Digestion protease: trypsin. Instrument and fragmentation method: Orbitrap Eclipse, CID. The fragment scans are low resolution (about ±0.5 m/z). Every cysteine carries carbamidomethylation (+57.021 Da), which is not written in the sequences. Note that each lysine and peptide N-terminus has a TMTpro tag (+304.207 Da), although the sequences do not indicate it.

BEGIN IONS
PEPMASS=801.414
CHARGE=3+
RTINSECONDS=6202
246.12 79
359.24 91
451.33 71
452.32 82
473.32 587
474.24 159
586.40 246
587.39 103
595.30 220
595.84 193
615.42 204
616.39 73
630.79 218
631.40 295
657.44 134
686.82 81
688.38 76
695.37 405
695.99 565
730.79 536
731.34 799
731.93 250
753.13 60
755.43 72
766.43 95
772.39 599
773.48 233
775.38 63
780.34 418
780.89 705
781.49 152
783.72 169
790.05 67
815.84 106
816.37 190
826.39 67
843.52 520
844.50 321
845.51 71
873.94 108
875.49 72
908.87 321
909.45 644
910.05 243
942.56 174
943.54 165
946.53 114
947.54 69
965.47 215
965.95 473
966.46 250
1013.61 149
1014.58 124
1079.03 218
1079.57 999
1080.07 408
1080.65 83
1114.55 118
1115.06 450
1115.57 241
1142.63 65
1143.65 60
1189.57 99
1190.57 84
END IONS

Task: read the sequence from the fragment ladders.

Neutral precursor mass: 2401.220 Da, from m/z 801.414 at charge 3+.

y ions, from the C-terminus, starting at water plus a proton (19.018):
y2 246.12: +227.10 = a gap, perhaps A + R, or L/I + N, or Q + V
y3 359.24: +113.12 = L/I
y4 473.32: +114.08 = N
y5 586.40: +113.08 = L/I
y6 657.44: +71.04 = A
y7 772.39: +114.95 = D
y8 843.52: +71.13 = A
y9 942.56: +99.04 = V
y10 1013.61: +71.05 = A
y11 1142.63: +129.02 = E
Subtract the last y ion from the whole peptide (MH+): 1259.60 = a gap, not read here

We read the b series from the N-terminus, starting from a proton (1.007):
b1 452.32: +451.31 = F with the terminal +304.21
b2 615.42: +163.10 = Y
b4 875.49: +260.07 = a gap, perhaps E + M, or F + L/I, or L/I + M(+15.99), or P + Y
b5 946.53: +71.04 = A
b7 1189.57: +243.04 = a gap, perhaps D + Q, or E + N, or G + W, or R + S

b 1189.57 plus y 1142.63 differs from the neutral mass plus two protons by 71.03 = A

Sequence with mass gaps: FY[260.07 Da]A[243.04 Da]AEAVADALNL[227.10 Da]. Mass does not tell L from I, so L stands for either.

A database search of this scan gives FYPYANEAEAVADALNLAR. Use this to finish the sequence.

The gap of 260.07 is PY, calculated 260.116.
The gap of 243.04 is NE, calculated 243.086.
The gap of 227.10 is AR, calculated 227.138.
Total: 2401.224 Da calculated, 2401.220 Da from the precursor.

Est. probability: 99%
Labelled peaks:
* 731.34 = b10++
* 772.39 = y7
* 473.32 = y4
* 843.52 = y8
* 965.95 = b15++
* 1115.06 = b18++
* 780.34 = b11++
* 695.37 = b9++
* 844.50 = y8 iso1
* 908.87 = b14++
* 586.40 = y5
* 773.48 = y7 iso1
* 1079.03 = b17++
* 615.42 = b2
* 816.37 = b12++
* 942.56 = y9
* 474.24 = y4 iso1
* 1013.61 = y10
* 657.44 = y6
* 946.53 = b5
* 1189.57 = b7
* 359.24 = y3
* 1190.57 = b7 iso1
* 452.32 = b1
* 246.12 = y2
* 616.39 = b2 iso1
* 875.49 = b4
* 947.54 = b5 iso1
* 826.39 = y8-NH3
* 1142.63 = y11
* 1143.65 = y11 iso1